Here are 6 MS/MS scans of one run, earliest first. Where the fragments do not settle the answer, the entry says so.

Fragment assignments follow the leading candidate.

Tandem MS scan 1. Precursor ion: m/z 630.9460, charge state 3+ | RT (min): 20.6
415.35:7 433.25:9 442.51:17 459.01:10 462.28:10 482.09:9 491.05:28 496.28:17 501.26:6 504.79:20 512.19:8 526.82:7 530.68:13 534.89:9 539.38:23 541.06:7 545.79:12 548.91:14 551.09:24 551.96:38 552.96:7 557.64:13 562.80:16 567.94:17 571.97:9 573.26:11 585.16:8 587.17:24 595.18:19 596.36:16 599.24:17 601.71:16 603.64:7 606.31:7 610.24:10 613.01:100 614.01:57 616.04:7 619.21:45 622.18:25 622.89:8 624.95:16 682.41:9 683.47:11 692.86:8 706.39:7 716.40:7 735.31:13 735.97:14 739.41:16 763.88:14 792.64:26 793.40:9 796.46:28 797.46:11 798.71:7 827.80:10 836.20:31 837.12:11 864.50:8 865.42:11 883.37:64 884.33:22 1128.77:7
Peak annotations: no ion series assigned
Call: none found

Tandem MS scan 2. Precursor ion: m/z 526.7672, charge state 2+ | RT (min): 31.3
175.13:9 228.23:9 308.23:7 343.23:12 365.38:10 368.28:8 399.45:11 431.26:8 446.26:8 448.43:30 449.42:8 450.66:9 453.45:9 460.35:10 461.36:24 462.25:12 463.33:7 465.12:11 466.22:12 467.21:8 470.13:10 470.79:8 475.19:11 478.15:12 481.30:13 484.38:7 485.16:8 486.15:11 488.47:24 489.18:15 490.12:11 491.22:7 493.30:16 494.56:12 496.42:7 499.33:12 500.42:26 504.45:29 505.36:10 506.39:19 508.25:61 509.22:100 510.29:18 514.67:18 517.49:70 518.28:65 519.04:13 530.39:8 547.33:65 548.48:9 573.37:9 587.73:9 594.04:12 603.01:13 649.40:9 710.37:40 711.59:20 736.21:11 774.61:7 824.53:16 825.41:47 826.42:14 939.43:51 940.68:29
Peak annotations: {"y4": 448.43, "y5 +V": 547.33, "y6 +Y": 710.37, "y7 +N[+0.9840]": 825.41, "y8 +N": 939.43, "b2 +LN": 228.23, "b3 +N[+0.9840]": 343.23, "b4 +Y": 506.39, "y4-NH3": 431.26, "b4-NH3": 489.18, "p-H2O++": 517.49, "y4 isotope": 449.42, "y5 isotope": 548.48, "y7 isotope": 826.42}
Call: LNN[+0.9840]YVETAK
Est. probability: 85%
Runners-up: LN[+0.9840]NYVETAK 15%
Localization is not certain.

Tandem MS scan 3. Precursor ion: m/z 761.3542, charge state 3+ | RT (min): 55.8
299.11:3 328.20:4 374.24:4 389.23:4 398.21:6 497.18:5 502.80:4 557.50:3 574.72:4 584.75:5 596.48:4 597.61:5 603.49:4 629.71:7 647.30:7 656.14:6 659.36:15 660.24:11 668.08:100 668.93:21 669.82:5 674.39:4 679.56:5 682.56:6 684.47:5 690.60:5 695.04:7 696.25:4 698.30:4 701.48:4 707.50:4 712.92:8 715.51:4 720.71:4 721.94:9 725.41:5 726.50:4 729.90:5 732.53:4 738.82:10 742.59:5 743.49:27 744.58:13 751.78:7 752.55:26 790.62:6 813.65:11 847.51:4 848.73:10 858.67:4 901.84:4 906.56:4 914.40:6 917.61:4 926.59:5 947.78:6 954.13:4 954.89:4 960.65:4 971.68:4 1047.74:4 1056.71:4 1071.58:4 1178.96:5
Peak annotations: no ion series assigned
Call: no reliable match

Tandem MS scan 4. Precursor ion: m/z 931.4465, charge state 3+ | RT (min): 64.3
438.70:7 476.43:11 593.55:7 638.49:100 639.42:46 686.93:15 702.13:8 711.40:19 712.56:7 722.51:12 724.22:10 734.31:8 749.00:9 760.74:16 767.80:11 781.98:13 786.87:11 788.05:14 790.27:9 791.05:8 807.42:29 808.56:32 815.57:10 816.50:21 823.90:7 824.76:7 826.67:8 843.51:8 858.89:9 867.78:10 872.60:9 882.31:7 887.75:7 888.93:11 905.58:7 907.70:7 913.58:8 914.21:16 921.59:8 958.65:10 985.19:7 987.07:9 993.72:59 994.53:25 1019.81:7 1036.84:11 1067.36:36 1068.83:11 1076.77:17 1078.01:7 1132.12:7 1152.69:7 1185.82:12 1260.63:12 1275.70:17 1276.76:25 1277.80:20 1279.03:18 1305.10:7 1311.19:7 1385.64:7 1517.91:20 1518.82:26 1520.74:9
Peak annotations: {"y6": 722.51, "y12": 1275.70, "y12++": 638.49, "y17++": 858.89, "y18++ +G": 887.75, "y20++ +PN[+0.9840]": 993.72, "y21++ +F": 1067.36, "y25++": 1305.10, "b7": 807.42, "b9 +PN[+0.9840]": 1019.81, "b12 +GPS": 1260.63, "b15 +TGV": 1517.91, "b24++": 1185.82, "y4-H2O": 476.43, "b10 or b22-H2O++": 1076.77}
Call: LANVDFFPN[+0.9840]GPSTGVPGADNVVEATM[+15.9949]R
Est. probability: 75%

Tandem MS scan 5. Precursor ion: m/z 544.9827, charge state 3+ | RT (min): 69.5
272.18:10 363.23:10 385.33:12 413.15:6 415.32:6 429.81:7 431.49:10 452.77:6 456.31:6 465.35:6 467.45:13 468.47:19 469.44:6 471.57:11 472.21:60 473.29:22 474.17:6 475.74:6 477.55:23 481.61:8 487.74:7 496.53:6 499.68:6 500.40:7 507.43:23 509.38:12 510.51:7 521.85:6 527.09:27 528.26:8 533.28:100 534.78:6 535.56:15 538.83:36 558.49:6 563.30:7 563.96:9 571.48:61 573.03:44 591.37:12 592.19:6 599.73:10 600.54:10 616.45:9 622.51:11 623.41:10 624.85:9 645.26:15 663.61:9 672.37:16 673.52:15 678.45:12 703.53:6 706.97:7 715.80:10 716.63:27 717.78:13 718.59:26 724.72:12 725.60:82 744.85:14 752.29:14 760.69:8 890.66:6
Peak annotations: no ion series assigned
Call: none found

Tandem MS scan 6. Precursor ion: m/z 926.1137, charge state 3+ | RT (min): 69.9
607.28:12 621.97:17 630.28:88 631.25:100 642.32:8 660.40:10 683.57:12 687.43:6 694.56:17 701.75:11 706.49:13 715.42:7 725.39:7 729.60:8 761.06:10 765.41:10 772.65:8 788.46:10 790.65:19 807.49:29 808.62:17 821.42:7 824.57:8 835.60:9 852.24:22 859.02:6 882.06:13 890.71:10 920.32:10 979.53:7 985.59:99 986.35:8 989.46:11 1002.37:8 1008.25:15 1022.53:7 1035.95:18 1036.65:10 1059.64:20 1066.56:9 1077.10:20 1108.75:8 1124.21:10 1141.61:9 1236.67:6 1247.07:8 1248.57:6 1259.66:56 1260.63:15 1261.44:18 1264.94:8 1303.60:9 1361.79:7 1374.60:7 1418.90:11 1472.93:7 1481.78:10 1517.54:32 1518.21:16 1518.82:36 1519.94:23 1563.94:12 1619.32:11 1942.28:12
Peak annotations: {"y5": 607.28, "y6 +V": 706.49, "y12": 1259.66, "y12++": 630.28, "y20++": 985.59, "b6": 660.40, "b7 +F": 807.49, "b12++": 631.25, "b13 +T": 1361.79, "b14 +G": 1418.90, "b15 +V": 1517.54, "b21++": 1035.95, "y7-NH3": 788.46, "b6-H2O": 642.32, "b7 isotope": 808.62}
Call: LANVDFFPN[+0.9840]GPSTGVPGADNVVEATMR
Est. probability: 90%

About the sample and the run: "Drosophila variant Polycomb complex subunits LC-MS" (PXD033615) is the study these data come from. This one is from Drosophila melanogaster. Affinity purification mass spectrometry of crosslinked Polycomb complex subunits from Drosophila embryo nuclei was used to identify alternative PRC2 forms and variant PRC1 complexes. Tagged bait proteins were purified with BioTAP-XL tandem affinity purification or a split-tag approach that requires two subunits to be tagged at once. Conditions of this sample: material: embryo nuclear extract; time: 12 to 24 h embryos; treatment: bait Ez and jing (split-tag); genotype: split-tag transgenic line; method: split-tag affinity purification. Protease used: trypsin. Fragmented using CID. Fragment masses are of low resolution, good to about 0.5 m/z.